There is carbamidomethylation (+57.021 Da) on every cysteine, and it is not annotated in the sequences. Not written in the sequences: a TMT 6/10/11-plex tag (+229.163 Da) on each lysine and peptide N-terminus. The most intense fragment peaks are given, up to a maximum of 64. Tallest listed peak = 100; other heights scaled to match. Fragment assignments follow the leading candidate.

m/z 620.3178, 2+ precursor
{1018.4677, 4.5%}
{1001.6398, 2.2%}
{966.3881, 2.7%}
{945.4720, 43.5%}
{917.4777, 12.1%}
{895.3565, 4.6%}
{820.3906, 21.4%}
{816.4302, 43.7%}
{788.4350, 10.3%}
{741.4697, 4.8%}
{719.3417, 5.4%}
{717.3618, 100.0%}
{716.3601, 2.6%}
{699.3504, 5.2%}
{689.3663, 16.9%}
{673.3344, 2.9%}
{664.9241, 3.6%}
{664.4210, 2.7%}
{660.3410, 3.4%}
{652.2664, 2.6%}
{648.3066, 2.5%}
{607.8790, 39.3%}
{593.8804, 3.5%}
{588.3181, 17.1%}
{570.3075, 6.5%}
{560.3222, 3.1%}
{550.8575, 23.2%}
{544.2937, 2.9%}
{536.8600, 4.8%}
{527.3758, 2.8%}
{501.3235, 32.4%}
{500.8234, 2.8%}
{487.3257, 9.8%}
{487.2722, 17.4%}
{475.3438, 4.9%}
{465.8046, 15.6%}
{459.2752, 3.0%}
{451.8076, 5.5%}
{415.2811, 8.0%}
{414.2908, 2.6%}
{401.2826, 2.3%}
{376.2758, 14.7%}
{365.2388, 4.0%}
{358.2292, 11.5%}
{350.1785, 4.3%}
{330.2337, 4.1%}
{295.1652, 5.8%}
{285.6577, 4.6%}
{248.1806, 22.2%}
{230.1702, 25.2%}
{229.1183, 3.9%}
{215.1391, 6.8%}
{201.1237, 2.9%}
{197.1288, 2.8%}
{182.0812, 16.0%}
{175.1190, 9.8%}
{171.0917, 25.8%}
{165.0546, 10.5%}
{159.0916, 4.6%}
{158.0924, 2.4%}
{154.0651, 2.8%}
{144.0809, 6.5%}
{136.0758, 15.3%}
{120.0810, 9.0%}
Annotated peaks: 182.0812: y1 +Y | 295.1652: y2 +L | 358.2292: b1 +Q | 487.2722: b2 +E | 588.3181: b3 +T | 717.3618: b4 +E | 816.4302: b5 +V | 945.4720: b6 +E | 570.3075: b3-H2O | 699.3504: b4-H2O | 330.2337: a1 | 459.2752: a2 | 560.3222: a3 | 689.3663: a4 | 788.4350: a5 | 917.4777: a6 | 201.1237: int(EV-CO) | 229.1183: int(EV) | 136.0758: imm. Y | 230.1702: cleaved tag
Putative IDs:
- QETEVELY (secure)
PTMs: only the fixed ones | Monoisotopic mass: 1238.6233 Da | Precursor mass error: -1.8 ppm | Share of listed intensity explained: 50% | Cleavages seen: 7 of 7 | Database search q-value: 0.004 | Source protein: Ras-related protein Rab-7a (RAB7A, P51149) | Position in protein: 176-183 | Measured neutral mass: 1238.621 Da | Specificity: one end was not made by the enzyme | Residues the ladder does not order: none

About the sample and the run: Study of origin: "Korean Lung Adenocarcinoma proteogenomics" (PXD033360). Organism of origin: Homo sapiens. Cryo-pulverized tissue lysed in 8 M urea, reduced, alkylated, LysC/trypsin digested, TMT 10-plex labelled, high-pH reversed-phase fractionated (24 fractions), nanoLC C18 50 cm, 180 min gradient, Q Exactive DDA HCD. Protein digestion was performed with trypsin. Precursors were fragmented using HCD; instrument: Q Exactive.